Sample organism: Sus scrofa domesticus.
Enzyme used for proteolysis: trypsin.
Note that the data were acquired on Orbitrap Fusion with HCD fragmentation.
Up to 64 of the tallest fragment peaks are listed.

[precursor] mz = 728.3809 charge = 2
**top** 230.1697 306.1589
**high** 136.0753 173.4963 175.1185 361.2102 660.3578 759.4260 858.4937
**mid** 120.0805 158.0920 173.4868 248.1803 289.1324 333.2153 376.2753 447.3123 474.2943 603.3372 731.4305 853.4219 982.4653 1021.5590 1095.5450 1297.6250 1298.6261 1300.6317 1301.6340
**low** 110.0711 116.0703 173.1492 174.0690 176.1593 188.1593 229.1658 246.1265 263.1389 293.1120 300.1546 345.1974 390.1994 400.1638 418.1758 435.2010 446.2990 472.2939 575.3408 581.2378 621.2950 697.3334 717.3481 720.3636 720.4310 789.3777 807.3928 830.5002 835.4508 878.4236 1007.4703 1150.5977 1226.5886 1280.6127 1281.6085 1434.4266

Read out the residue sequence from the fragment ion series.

Precursor m/z 728.3809 at 2+ works out to 1454.747 Da neutral mass.

Series: y; read from: C-terminus; start: water plus a proton (19.018):
y1 175.1185: +156.1007 = R
y2 306.1589: +131.0404 = M
y3 435.2010: +129.0421 = E
y5 697.3334: +262.1324 = perhaps V + Y (order unknown)
y 853.4219: +156.0885 = perhaps R, or G + V (order unknown)
y 982.4653: +129.0434 = E
y 1095.5450: +113.0797 = L/I
The whole peptide (MH+) lies 360.21 above the last y ion, matching M with the terminal +229.16

Series: b; read from: N-terminus; start: a proton (1.007):
b1 361.2102: +360.2029 = M with the terminal +229.16
b2 474.2943: +113.0841 = L/I
b3 603.3372: +129.0429 = E
b4 660.3578: +57.0206 = G
b5 759.4260: +99.0682 = V
b6 858.4937: +99.0677 = V
b7 1021.5590: +163.0653 = Y
b8 1150.5977: +129.0387 = E
The gap from the last b ion to the whole peptide (MH+, less water) is 287.15, which corresponds to perhaps M + R, or T + W (order unknown)

[+229.1629]-MIEGVVYEMR is the matched peptide, and its calculated mass is 1454.746 Da. Caveat: nothing in these steps tells L from I.

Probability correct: 0.99
Fragment assignments: {"y1+": 175.1185, "y2+": 306.1589, "y3+": 435.2010, "y5+": 697.3334, "y7+": 853.4219, "y8+": 982.4653, "y9+": 1095.5450, "b1+": 361.2102, "b2+": 474.2943, "b3+": 603.3372, "b4+": 660.3578, "b5+": 759.4260, "b6+": 858.4937, "b7+": 1021.5590, "b8+": 1150.5977, "y1-NH3+": 158.0920, "y2-NH3+": 289.1324, "y3-NH3+": 418.1758, "y4-NH3+": 581.2378, "a1+": 333.2153, "a2+": 446.2990, "a3+": 575.3408, "a5+": 731.4305, "a6+": 830.5002, "int VY": 263.1389, "int YE": 293.1120, "int IEG": 300.1546, "immonium Y": 136.0753, "cleaved tag": 230.1697}